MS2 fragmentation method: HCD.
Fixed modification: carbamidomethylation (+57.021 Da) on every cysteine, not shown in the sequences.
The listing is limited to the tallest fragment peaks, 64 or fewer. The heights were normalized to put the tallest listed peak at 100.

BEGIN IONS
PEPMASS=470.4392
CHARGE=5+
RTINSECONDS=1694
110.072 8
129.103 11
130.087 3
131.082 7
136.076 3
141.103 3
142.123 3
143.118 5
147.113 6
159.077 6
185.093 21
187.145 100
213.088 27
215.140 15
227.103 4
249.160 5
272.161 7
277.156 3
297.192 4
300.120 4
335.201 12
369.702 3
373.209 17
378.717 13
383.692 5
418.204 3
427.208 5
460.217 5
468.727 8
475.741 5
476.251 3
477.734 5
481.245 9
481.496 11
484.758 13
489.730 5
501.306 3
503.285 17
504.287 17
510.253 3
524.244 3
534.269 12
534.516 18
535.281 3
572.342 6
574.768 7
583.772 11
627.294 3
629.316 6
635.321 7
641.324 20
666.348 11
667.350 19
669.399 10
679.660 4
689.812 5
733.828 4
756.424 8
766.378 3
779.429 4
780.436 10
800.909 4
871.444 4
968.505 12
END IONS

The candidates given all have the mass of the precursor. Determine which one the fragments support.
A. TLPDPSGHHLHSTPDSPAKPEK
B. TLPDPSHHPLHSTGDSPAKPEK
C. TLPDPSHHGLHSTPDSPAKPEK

Option C, TLPDPSHHGLHSTPDSPAKPEK. In terms of matched b and y ions, the counts are 16 for A, 14 for B and 18 for C.

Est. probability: 99%
Labelled peaks: immonium H = 110.072 | y1-H2O = 129.103 | y1-NH3 = 130.087 | y1 = 147.113 | internal PS = 185.093 | a2 = 187.145 | internal PD = 213.088 | b2 = 215.140 | internal PE = 227.103 | internal PAK = 297.192 | internal DPS = 300.120 | y6 2+ = 335.201 | y3 = 373.209 | y7 2+ = 378.717 | b12 3+ = 427.208 | y9 2+ = 484.758 | y4 = 501.306 | y15 3+ = 534.269 | y10 2+ = 535.281 | y5 = 572.342 | internal PSHHGL = 629.316 | y18 3+ = 641.324 | y6 = 669.399 | y19 3+ = 679.660 | y7 = 756.424 | y15 2+ = 800.909 | y8 = 871.444 | y9 = 968.505
Likely interfering peptide: SAIYPTSAK/2 at m/z 469.25, with b2 = 159.077 | b3 = 272.161 | y5 = 503.285 | y6 = 666.348 | y7 = 779.429